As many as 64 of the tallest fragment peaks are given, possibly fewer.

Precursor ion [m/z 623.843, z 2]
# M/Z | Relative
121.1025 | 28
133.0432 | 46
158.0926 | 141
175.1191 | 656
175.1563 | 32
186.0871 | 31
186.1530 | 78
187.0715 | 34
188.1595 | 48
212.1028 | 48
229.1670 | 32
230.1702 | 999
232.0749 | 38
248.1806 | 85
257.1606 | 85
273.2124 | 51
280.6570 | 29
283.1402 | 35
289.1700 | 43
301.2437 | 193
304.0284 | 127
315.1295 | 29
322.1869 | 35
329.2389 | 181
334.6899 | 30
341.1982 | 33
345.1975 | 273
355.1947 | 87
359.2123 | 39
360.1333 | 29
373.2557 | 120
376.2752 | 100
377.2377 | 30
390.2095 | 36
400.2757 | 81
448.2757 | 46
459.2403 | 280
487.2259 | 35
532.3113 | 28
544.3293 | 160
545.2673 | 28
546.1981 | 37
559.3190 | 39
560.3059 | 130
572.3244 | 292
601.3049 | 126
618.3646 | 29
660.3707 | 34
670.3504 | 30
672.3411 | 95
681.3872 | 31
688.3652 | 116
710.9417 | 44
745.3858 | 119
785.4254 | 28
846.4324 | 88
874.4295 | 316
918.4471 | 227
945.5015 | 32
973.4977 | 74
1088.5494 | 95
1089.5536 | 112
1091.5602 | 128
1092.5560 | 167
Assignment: (tmt)-VAC(cam)QGEVVR (0.99)
Calculated mass: 1245.6702 Da
Intensity explained: 55%
Backbone bonds with an ion: 8 of 8
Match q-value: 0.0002
Species: Mus musculus
Residues whose order the peaks leave open: none
Peak labels: {"133.04": "Imm-C(cam)", "158.09": "y1-NH3", "175.12": "y1", "230.17": "intact tag", "257.16": "y2-NH3", "301.24": "a1", "315.13": "int QGE", "329.24": "b1", "360.13": "int AC(cam)Q", "373.26": "y3", "400.28": "b2", "532.31": "a3", "559.32": "y5", "560.31": "b3", "660.37": "a4", "670.35": "b4-H2O", "688.37": "b4", "745.39": "b5", "846.43": "a6", "874.43": "b6", "918.45": "y8", "945.50": "a7", "973.50": "b7"}

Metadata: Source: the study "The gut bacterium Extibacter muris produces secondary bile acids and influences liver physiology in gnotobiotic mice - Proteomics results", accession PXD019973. The origin of the sample is Mus musculus. The sample: material: liver. The proteins underwent trypsin digestion. The experiment used Q Exactive HF as its mass spectrometer.